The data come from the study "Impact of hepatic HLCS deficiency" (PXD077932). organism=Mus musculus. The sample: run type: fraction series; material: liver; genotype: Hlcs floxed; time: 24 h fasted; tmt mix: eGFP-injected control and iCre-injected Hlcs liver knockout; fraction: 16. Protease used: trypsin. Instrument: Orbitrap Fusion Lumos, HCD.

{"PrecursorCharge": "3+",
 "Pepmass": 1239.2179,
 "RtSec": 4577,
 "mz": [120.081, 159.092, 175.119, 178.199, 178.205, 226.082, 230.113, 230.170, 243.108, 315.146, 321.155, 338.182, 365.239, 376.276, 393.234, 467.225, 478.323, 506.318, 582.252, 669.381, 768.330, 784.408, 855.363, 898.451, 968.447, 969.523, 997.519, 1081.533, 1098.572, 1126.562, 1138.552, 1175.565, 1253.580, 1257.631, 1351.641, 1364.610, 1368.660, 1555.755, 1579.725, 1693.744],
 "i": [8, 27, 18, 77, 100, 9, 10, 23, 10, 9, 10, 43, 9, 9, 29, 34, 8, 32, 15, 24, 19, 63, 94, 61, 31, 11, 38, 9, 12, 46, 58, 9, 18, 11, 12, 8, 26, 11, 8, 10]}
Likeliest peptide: (tmt)-YIYDNVENQWQEFDM(ox)NQDGLISWDEYR (0.99)
Modified residues: a TMT 6/10/11-plex tag on the N-terminus and oxidation on M15
Elemental formula: C163[13C]4H232N39[15N]O55S
Theoretical neutral mass: 3714.6412 Da
Share of listed intensity explained: 77%
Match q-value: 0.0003
Species: Mus musculus
Order not fixed by the main ion series: N8-Q9, W10-Q17
Annotation: 120.081 [imm(F)] | 159.092 [imm(W)] | 175.119 [y1] | 230.170 [whole tag] | 243.108 [int NQ] | 315.146 [int QW] | 321.155 [y2-NH3] | 338.182 [y2] | 365.239 [a1] | 393.234 [b1] | 467.225 [y3] | 478.323 [a2] | 506.318 [b2] | 582.252 [y4] | 669.381 [b3] | 768.330 [y5] | 784.408 [b4] | 855.363 [y6] | 898.451 [b5] | 968.447 [y7] | 969.523 [a6] | 997.519 [b6] | 1081.533 [y8] | 1098.572 [a7] | 1126.562 [b7] | 1138.552 [y9] | 1253.580 [y10] | 1351.641 [b9-NH3] | 1364.610 [y11-NH3] | 1368.660 [b9] | 1693.744 [y14-CH4SO]